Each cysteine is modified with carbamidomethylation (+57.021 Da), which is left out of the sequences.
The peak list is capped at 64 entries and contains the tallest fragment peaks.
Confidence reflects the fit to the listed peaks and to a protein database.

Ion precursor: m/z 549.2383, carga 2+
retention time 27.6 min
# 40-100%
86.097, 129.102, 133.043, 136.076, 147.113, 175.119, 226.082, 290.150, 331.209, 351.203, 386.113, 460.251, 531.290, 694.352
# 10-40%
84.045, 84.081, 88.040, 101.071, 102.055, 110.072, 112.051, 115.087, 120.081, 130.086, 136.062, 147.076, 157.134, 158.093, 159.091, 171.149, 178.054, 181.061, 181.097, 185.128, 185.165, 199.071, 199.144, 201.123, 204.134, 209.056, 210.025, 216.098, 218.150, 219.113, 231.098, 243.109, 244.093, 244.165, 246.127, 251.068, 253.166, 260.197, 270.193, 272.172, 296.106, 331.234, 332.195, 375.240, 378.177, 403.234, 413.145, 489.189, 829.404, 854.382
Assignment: ENCYAEGVR
Estimated confidence: 0.99
Modifications: only the fixed ones; Calculated monoisotopic mass: 1096.4608 Da; Mass error: +1.2 ppm; Share of listed intensity explained: 38%; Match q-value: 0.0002; Taxon: Porites lobata; Precursor neutral mass: 1096.462 Da; Order not fixed by the main ion series: E1-N2, G7-V8
Matched peaks: 84.045 = imm(E-H2O) | 102.055 = a1 | 133.043 = imm(C(cam)) | 136.076 = imm(Y) | 158.093 = y1-NH3 | 175.119 = y1 | 216.098 = a2 | 226.082 = b2-H2O | 244.093 = b2 | 331.209 = y3 | 386.113 = b3-H2O | 460.251 = y4 | 531.290 = y5 | 694.352 = y6 | 854.382 = y7

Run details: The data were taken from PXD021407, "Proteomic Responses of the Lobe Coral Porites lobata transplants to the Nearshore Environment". The biological source of the sample is Porites lobata. Reciprocal transplant experiment with lobe coral colonies from a polluted nearshore site and a less polluted offshore site, testing whether the populations are locally adapted. Fragments of three colonies per population were back- or cross-transplanted for 30 days (4 origin-by-site treatments) and the coral host proteome was compared. Sample details: material: coral fragment; extract: host S9 post-mitochondrial protein fraction, tryptic digest. The proteins had been digested by trypsin. Recorded with HCD fragmentation (instrument: Q Exactive).